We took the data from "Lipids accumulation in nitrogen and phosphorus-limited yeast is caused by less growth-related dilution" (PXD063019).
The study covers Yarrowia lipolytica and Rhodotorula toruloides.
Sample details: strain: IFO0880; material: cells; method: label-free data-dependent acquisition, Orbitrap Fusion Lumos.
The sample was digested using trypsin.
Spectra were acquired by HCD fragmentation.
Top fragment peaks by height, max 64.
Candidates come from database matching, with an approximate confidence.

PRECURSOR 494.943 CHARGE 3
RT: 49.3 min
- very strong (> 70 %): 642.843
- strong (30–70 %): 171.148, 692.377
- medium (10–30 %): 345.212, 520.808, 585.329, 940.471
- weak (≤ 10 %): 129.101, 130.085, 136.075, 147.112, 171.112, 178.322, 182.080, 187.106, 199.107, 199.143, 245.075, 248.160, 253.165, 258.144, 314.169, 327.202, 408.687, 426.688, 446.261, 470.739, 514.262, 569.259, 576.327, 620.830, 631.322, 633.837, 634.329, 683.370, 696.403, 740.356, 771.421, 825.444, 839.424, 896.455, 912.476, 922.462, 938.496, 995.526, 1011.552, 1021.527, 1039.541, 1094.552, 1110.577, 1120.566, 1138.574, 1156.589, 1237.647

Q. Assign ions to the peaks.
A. {"y1 +K": 147.112, "y2 +T": 248.160, "y3 +P": 345.212, "y4 +T": 446.261, "y7 +PEV": 771.421, "y9++ +IR": 520.808, "y10++ +E": 585.329, "y11++ +D": 642.843, "y12++ +V": 692.377, "b2 +VV": 199.143, "b3 +D": 314.169, "b8": 938.496, "y1-H2O": 129.101, "y1-NH3": 130.085, "y3-H2O": 327.202, "y10-H2O++": 576.327, "y11-H2O++": 633.837, "y11-NH3++": 634.329, "y12-H2O++": 683.370, "a2": 171.148, "int. TP-CO": 171.112, "int. TP": 199.107, "int. DE": 245.075, "int. DEIR": 514.262}

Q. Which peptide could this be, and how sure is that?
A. VVDEIRPEVTPTK, 99%

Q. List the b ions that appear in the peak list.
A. b2, b3 and b8.